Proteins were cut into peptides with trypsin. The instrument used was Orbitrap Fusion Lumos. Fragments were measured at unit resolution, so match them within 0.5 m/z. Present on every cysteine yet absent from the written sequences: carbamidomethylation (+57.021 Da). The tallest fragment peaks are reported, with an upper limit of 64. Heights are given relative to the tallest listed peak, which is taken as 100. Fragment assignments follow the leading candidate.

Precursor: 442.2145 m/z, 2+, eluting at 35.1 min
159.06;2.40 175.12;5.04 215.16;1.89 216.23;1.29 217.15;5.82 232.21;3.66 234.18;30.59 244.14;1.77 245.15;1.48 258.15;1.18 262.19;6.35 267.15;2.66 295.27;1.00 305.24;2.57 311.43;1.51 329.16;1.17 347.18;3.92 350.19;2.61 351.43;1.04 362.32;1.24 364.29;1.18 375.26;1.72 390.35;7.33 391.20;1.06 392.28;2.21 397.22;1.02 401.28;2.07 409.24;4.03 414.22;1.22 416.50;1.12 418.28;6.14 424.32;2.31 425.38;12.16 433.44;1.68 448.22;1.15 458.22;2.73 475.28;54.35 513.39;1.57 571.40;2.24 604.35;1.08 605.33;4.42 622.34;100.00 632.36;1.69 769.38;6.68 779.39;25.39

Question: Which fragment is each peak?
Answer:
y_1: 175.12
y_3: 409.24
y_5: 622.34
b_3: 418.28
b_4: 475.28
y_3-NH3: 392.28
b_3-NH3: 401.28
b_4-NH3: 458.22
a_2: 234.18
a_3: 390.35

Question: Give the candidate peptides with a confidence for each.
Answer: M[Oxidation]NRGFSR
Estimated probability: 98%

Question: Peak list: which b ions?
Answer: b3 and b4.

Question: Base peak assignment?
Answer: m/z 622.34: y_5, the last 5 residues (RGFSR), charge 1+.

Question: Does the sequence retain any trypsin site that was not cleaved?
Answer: 1 skipped, after R3.

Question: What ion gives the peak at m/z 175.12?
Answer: The annotation at m/z 175.12 is y_1, which stands for the last residue (R), charge 1+.